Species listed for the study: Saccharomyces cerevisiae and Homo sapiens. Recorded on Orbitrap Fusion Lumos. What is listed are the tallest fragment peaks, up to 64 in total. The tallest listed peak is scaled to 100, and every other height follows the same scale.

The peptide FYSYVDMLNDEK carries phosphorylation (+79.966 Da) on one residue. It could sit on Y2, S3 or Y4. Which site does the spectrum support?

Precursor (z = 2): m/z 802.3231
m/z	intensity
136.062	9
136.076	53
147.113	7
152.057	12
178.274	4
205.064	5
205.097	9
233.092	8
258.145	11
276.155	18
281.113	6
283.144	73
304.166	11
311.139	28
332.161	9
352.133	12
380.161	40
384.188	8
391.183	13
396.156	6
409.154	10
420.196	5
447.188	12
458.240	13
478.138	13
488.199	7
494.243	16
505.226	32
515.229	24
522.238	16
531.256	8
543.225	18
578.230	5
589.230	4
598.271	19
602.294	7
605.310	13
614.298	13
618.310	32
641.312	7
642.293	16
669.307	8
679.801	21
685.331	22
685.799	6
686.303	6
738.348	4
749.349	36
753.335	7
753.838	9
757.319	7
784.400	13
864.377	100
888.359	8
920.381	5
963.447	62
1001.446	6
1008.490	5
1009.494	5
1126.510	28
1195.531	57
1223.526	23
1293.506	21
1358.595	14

S3 fits b2 at 311.139 and y10 at 1293.506; the alternative, Y2, fails to. Placement on S3 fits b3 at 478.138 and y9 at 1126.510; placement on Y4 does not. The site is S3: FYS(ph)YVDMLNDEK.

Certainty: 99%
Ion assignments:
Imm-Y 136.08
y1 147.11
y2-H2O 258.15
y2 276.16
a2 283.14
b2 311.14
b3-H3PO4 380.16
y3 391.18
b3 478.14
y4-NH3 488.20
y4 505.23
b4-H3PO4 543.23
y10-H3PO4²⁺ 598.27
y5 618.31
b5-H3PO4 642.29
y11-H3PO4²⁺ 679.80
y6 749.35
p-H3PO4²⁺ 753.34
p-H3PO4²⁺ 13C 753.84
b6-H3PO4 757.32
y7 864.38
b7-H3PO4 888.36
y8 963.45
b8-H3PO4 1001.45
y9 1126.51
y10-H3PO4 1195.53
y10 1293.51
y11-H3PO4 1358.60